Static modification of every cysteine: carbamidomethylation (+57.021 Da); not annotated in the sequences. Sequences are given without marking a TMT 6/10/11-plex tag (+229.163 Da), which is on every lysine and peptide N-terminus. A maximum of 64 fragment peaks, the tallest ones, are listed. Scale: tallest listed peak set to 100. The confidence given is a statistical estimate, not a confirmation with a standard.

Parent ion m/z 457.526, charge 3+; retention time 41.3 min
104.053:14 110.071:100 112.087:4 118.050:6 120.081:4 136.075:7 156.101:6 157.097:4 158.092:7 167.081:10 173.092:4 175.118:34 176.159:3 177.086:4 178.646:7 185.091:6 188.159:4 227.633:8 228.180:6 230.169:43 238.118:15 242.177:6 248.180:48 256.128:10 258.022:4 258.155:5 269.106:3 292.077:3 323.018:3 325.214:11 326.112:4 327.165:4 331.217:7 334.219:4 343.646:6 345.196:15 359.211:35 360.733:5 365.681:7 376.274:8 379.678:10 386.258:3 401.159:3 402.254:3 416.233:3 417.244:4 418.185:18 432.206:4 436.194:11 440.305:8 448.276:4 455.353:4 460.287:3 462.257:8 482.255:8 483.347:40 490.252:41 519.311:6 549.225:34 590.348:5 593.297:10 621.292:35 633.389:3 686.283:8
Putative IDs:
1. EMMHM[Oxidation]CMR (leaning, 65%)
2. EMMHMCM[Oxidation]R (doubtful, 25%)
The fragments leave the site open.
Assigned peaks, taking the likeliest candidate: 110.071 imm. H | 230.169 cleaved tag | 490.252 b_2 | 359.211 b_1 | 621.292 b_3 | 175.118 y_1 | 549.225 y_4-CH4SO | 104.053 imm. M | 436.194 parent-CH4SO 3+ | 379.678 b_4 2+ | 593.297 a_3 | 462.257 a_2 | 686.283 y_5-CH4SO | 158.092 y_1-NH3 | 331.217 a_1 | 112.087 imm. R-NH3

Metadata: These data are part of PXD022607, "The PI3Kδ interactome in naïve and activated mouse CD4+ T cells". Sample source (organism): Mus musculus. The sample: material: CD4+ T cell blasts; extract: streptavidin affinity purification; mixed: p110δ-AviTag vs control pull-down, unstimulated vs TCR-stimulated. Proteolysis: trypsin. Fragmentation: HCD; instrument: Q Exactive Plus.